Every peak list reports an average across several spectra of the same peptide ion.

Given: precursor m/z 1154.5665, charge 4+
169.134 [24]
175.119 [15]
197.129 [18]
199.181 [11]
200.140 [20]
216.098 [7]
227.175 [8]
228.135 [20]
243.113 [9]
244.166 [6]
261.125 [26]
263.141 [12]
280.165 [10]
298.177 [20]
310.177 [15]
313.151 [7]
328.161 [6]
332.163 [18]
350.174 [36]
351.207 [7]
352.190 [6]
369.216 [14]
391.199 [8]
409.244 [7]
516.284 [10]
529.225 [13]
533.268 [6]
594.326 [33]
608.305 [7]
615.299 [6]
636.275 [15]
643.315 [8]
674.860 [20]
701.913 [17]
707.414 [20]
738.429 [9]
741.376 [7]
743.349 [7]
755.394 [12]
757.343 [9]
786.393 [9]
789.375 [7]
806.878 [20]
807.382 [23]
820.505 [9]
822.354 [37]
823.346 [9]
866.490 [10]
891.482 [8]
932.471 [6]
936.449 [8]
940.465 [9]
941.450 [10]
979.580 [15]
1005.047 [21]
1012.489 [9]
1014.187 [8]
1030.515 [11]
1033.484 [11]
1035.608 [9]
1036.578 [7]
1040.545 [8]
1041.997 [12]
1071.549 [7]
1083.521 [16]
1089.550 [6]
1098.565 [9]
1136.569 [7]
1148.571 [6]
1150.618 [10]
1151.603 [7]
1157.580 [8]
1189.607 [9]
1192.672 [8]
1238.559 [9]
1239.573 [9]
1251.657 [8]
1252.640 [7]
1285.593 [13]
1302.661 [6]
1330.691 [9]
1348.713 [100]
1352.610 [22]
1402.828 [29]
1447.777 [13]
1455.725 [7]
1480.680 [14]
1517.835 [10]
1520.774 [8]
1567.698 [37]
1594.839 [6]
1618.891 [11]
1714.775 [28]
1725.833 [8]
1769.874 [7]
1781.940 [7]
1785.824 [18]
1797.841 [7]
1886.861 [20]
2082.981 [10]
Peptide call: GAAN[Deamidated]DLRNQAAAMGGN[Deamidated]VIYGISSPSQGMLSSFVPTDSQIIGQVYK, 45% / GAANDLRN[Deamidated]QAAAMGGN[Deamidated]VIYGISSPSQGMLSSFVPTDSQIIGQVYK, 40%
Localization is not certain.
Protein match: Uncharacterized protein YjeI (yjeI, P0AF70); Residues: 70-114; Protein's organism: Escherichia coli
Explained peaks (best match): 1348.713 -> y12, 350.174 -> b7(2+), 594.326 -> y5, 807.382 -> b17(2+), 298.177 -> int(VPT), 674.860 -> y12(2+), 707.414 -> y6, 332.163 -> int(MLS), 1083.521 -> b11, 310.177 -> y2, 1447.777 -> y13, 529.225 -> int(PTDSQ), 1285.593 -> b13, 1030.515 -> b21(2+), 941.450 -> b9, 1150.618 -> y10, 280.165 -> int(VPT-H2O), 1035.608 -> y9, 1330.691 -> y12-H2O, 1012.489 -> b10, 820.505 -> y7, 643.315 -> b13(2+), 391.199 -> int(QVY), 1251.657 -> y11, 936.449 -> b19-H2O(2+), 1151.603 -> y10 13C, 1136.569 -> b12-H2O, 313.151 -> int(PSQ), 1252.640 -> y11 13C, 409.244 -> y3, 533.268 -> b11-H2O(2+), 1594.839 -> y14

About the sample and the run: The sample is from Escherichia coli. Fragmentation: HCD.